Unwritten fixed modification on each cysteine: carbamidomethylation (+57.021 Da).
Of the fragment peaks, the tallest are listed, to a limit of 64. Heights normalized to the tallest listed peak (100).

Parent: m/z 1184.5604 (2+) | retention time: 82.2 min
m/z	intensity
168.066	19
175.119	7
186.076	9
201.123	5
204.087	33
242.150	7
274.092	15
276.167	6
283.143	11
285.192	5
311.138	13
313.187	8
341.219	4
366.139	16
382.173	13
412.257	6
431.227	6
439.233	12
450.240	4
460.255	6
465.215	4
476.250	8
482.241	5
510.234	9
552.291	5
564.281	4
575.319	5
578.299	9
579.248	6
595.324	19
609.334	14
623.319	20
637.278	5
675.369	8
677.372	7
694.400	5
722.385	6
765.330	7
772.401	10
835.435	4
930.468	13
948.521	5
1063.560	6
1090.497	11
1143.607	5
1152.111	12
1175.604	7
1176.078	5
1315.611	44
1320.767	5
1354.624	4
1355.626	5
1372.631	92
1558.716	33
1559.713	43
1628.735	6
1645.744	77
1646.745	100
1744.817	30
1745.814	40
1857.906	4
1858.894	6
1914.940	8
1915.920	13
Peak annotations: y1 175.119, internal AGL 242.150, y2 276.167, a2 283.143, b2 311.138, internal AAGL 313.187, internal AGLV 341.219, b3 382.173, y3 439.233, a5 482.241, b5 510.234, a6 595.324, y5 609.334, b6 623.319, b7 722.385, y6 772.401, y8 930.468, y9 1090.497, y11 1315.611, y12-H2O 1354.624, y12-NH3 1355.626, y12 1372.631, y13 1558.716, y13 M+1 1559.713, y14-NH3 1628.735, y14 1645.744, y14 M+1 1646.745, y15 1744.817, y15 M+1 1745.814, y16 1857.906, y17 1914.940
Best hit: FYAAGLVSWGPQCGTYGLYTR selected as M+1
Certainty: fairly high
Could also be: -
Share of listed intensity explained: 72%
Taxon: Homo sapiens
Precursor neutral mass: 2367.106 Da (M+1 peak)

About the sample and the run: The biological source of the sample is Homo sapiens. Plasma depleted of six abundant proteins (Hu6 affinity cartridge), short SDS-PAGE migration, single band excised, trypsin digestion, label-free LC-MS/MS on Q Exactive HF. Recorded for this sample: material: depleted plasma; treatment: adalimumab; clinical group: axial spondyloarthritis, non-responder. The protease used was trypsin. Run on Q Exactive HF.